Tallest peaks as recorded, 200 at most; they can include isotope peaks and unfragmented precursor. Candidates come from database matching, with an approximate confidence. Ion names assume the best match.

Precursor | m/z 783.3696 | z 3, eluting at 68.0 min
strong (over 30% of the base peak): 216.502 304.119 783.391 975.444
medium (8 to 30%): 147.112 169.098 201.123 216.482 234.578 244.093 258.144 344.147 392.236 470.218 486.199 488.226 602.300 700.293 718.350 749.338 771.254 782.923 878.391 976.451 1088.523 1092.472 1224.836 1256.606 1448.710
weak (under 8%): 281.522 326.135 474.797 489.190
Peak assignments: 147.112: y1, 169.098: internal-PA, 201.123: a2, 258.144: y2-H2O, 326.135: b3-H2O, 344.147: b3, 486.199: internal-PC(cam)VE, 488.226: y8(2+), 489.190: b4-H2O, 700.293: internal-PC(cam)VEVD, 718.350: y6, 749.338: b6, 878.391: y7, 975.444: y8, 976.451: y8 13C, 1088.523: y9, 1092.472: b9, 1256.606: y11
What it could be:
#1 EVDYLETQNPALPC(cam)VEVDEK, probability 90%
Modified residues: carbamidomethylation on C14; Molecular formula: C101H158N24O38S; Monoisotopic mass: 2347.0890 Da; Bonds covered: 8 of 19; Protein match: Olfactomedin-like protein 3 (OLFML3, Q0VCP3); Residues: 93-112; Species: Bos taurus; Order taken from the database: E1-D3, Y4-E6, T7-N9, P10-A11, V15-E19

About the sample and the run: Sample from Bos taurus. Sample conditions: material: anterior pituitary; time: 21 weeks of age. Cleaved with trypsin. Spectra from Q Exactive HF, fragmentation method HCD.